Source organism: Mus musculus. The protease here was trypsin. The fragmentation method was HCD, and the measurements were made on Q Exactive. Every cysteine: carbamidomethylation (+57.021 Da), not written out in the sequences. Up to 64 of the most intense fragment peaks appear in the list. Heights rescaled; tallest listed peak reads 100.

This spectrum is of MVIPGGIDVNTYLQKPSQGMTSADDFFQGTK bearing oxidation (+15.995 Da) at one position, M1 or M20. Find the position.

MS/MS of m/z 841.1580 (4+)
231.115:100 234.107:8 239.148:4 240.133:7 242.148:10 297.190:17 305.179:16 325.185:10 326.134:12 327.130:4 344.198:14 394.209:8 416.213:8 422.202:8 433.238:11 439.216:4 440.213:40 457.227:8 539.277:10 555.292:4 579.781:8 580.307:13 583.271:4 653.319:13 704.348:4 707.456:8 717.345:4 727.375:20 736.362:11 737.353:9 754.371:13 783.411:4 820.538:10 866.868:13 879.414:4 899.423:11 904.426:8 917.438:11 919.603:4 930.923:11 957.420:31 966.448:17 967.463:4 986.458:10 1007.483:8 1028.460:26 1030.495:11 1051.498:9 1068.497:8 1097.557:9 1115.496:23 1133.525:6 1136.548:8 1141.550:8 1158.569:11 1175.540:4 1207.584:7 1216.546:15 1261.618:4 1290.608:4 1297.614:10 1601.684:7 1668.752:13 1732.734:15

M20 accounts for b2 at 231.115, b3 at 344.198 and y16 at 1732.734, which M1 cannot do. The residue carrying it is M20: MVIPGGIDVNTYLQKPSQGM[+15.9949]TSADDFFQGTK.

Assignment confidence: 99%
Peak identities: 231.115 -> b2, 242.148 -> internal LQ, 305.179 -> y3, 325.185 -> internal IPGG, 344.198 -> b3, 416.213 -> y4-NH3, 433.238 -> y4, 440.213 -> internal PGGID, 539.277 -> internal PGGIDV, 555.292 -> b6, 580.307 -> y5, 727.375 -> y6, 783.411 -> b8, 866.868 -> y16++, 930.923 -> y17++, 957.420 -> y8, 1028.460 -> y9, 1051.498 -> y19++, 1097.557 -> b11, 1115.496 -> y10, 1158.569 -> b22-H2O++, 1216.546 -> y11, 1732.734 -> y16